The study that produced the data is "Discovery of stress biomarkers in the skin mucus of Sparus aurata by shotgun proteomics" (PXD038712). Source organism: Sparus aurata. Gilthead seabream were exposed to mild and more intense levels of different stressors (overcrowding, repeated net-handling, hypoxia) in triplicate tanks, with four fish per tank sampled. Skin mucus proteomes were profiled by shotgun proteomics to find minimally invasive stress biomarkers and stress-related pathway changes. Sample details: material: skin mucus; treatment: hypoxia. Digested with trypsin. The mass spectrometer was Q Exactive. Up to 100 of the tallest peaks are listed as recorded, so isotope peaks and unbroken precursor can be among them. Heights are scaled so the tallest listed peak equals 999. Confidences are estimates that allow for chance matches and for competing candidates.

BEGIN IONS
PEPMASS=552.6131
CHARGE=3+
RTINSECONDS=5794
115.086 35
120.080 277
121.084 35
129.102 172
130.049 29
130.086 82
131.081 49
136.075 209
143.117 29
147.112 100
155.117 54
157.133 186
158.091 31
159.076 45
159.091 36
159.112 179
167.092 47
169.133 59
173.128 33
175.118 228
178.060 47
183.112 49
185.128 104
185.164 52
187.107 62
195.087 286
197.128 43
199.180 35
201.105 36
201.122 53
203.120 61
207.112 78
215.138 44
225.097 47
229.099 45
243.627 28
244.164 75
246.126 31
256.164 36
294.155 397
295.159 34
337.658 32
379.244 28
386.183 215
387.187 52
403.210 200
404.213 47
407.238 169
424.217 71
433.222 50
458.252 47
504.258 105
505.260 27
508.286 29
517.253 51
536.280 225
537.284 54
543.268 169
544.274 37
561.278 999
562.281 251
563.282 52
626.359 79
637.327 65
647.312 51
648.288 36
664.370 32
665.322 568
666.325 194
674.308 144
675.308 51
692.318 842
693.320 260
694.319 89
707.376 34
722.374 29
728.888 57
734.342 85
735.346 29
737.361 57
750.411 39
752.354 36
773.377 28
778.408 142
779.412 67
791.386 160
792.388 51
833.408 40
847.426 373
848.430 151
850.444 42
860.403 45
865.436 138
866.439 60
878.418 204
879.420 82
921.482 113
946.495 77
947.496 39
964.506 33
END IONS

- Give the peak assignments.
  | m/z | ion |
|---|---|
| 175.12 | y1+ +R |
| 403.21 | y3+ +PM |
| 504.26 | y4+ +T |
| 561.28 | y5+ +G |
| 692.32 | y6+ +M |
| 791.39 | y7+ +V |
| 878.42 | y8+ +S |
| 195.09 | b2+ +GH |
| 294.16 | b3+ +V |
| 407.24 | b4+ +I |
| 536.28 | b5+ +E |
| 665.32 | b6+ +E |
| 778.41 | b7+ +I |
| 865.44 | b8+ +S |
| 433.22 | b8++ |
| 964.51 | b9+ +V |
| 158.09 | y1-NH3+ |
| 386.18 | y3-NH3+ |
| 243.63 | y4-H2O++ |
| 543.27 | y5-H2O+ |
| 674.31 | y6-H2O+ |
| 337.66 | y6-H2O++ |
| 773.38 | y7-H2O+ |
| 860.40 | y8-H2O+ |
| 647.31 | b6-H2O+ |
| 847.43 | b8-H2O+ |
| 424.22 | b8-H2O++ |
| 946.50 | b9-H2O+ |
| 167.09 | a2+ |
| 379.24 | a4+ |
| 508.29 | a5+ |
| 637.33 | a6+ |
| 750.41 | a7+ |
| 131.08 | int GT-CO |
| 159.08 | int GT |
| 159.11 | int SV-CO |
| 173.13 | int IS-CO |
| 183.11 | int IS-H2O |
| 187.11 | int SV |
| 201.11 | int PM-CO |
| 201.12 | int IS |
| 229.10 | int PM |
| 295.16 | b3+ 13C |
| 387.19 | y3-NH3+ 13C |
| 404.21 | y3+ 13C |
| 505.26 | y4+ 13C |
| 537.28 | b5+ 13C |
| 544.27 | y5-H2O+ 13C |
| 562.28 | y5+ 13C |
| 563.28 | y5+ 13C2 |
| 666.33 | b6+ 13C |
| 675.31 | y6-H2O+ 13C |
| 693.32 | y6+ 13C |
| 694.32 | y6+ 13C2 |
| 779.41 | b7+ 13C |
| 792.39 | y7+ 13C |
| 848.43 | b8-H2O+ 13C |
| 866.44 | b8+ 13C |
| 879.42 | y8+ 13C |
| 947.50 | b9-H2O+ 13C |

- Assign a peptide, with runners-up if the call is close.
  GHVIEEISVMGTPMR
Estimated confidence: confident, 99%

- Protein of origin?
  Elongation factor 2 (A0A1S6JYU2), residues 726 to 740 (other genes whose proteins hold it: 1).

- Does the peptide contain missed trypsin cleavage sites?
  No.

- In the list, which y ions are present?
  y1, y3, y4, y5, y6, y7 and y8.